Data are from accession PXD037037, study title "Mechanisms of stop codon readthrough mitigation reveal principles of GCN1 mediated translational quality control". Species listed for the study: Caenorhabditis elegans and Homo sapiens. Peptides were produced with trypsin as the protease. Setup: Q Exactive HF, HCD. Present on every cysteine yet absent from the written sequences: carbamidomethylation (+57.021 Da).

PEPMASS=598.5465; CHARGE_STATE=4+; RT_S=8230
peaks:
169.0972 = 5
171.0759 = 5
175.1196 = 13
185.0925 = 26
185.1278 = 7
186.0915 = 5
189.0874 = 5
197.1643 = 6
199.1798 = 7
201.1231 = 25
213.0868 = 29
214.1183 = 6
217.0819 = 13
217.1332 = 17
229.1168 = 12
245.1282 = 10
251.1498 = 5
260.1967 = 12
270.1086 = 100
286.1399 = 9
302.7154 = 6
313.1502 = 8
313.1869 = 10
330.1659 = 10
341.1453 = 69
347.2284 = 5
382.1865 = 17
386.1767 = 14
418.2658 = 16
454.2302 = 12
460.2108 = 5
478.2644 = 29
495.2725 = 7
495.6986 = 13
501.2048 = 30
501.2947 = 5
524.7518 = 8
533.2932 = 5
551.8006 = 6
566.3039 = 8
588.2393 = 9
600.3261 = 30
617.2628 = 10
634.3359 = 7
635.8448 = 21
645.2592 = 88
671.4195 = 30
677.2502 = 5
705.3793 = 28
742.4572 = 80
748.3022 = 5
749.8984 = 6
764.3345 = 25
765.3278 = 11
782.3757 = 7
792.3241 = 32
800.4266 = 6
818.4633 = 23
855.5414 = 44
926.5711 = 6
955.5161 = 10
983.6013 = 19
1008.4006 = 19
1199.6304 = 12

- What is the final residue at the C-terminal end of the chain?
  Lysine [K].

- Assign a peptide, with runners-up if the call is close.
  RNDDSGFTDLAPFHIATDASLK
Confidence: 0.99
Competing matches: none close

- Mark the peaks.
  y2 260.1967, y3 347.2284, y4 418.2658, y5 533.2932, y6 634.3359, y7 705.3793, y8 818.4633, y9 955.5161, y9(2+) 478.2644, y10(2+) 551.8006, y11 1199.6304, y11(2+) 600.3261, y12(2+) 635.8448, y14(2+) 749.8984, y15(2+) 800.4266, b3 386.1767, b4 501.2048, b5 588.2393, b6 645.2592, b7 792.3241, b9 1008.4006, y4-NH3(2+) 201.1231, b9-H2O(2+) 495.6986, a6 617.2628, a7 764.3345, int(TDL) 330.1659, int(PFH) 382.1865, int(PFHI) 495.2725

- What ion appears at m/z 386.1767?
  mz=386.1767; ion=b3; description=the first 3 residues (RND), charge 1+